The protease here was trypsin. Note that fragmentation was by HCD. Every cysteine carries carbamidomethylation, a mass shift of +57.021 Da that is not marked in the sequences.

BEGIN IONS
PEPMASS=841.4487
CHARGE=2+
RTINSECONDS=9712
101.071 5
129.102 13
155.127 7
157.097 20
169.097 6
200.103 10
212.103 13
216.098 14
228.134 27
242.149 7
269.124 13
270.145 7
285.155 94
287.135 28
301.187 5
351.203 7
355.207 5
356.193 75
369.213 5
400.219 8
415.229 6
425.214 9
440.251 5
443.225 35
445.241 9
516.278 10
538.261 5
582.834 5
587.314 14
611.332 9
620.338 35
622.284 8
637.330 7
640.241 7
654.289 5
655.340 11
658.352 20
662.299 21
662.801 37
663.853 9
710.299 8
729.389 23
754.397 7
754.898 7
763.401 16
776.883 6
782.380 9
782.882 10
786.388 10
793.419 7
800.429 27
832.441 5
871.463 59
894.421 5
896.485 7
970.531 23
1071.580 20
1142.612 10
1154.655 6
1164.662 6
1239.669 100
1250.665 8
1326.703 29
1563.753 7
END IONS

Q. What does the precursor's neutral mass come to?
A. Take the m/z, subtract 1.00728, multiply what remains by 2, and you get 1680.883 Da.

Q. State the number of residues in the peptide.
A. Residue count: 20.

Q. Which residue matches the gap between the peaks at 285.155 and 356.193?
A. A residue mass of 71.037, that of alanine (A), matches the observed gap of 71.038.

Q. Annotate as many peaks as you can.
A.
301.187 y3 +GPK
445.241 y5 +GS
516.278 y6 +A
587.314 y7 +A
658.352 y8 +A
729.389 y9 +A
800.429 y10 +A
871.463 y11 +A
970.531 y12 +V
1071.580 y13 +T
1142.612 y14 +A
1239.669 y15 +P
620.338 y15++
1326.703 y16 +S
663.853 y16++
763.401 y19++ +AGA
157.097 b1 +[Carbamyl]-L
228.134 b2 +A
285.155 b3 +G
356.193 b4 +A
443.225 b5 +S
611.332 y15-H2O++
655.340 y16-NH3++
754.397 y19-H2O++
425.214 b5-H2O
793.419 b9-H2O
129.102 a1
415.229 a5
832.441 p-H2O++
169.097 PA internal
200.103 AGA internal
216.098 GAS internal
242.149 VAA internal
270.145 PAT internal
287.135 AGAS internal
369.213 PATV internal
440.251 PATVA internal
754.898 y19-H2O++ isotope

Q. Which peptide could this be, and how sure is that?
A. [Carbamyl]-LAGASPATVAAAAAAGSGPK
Estimated confidence: near certain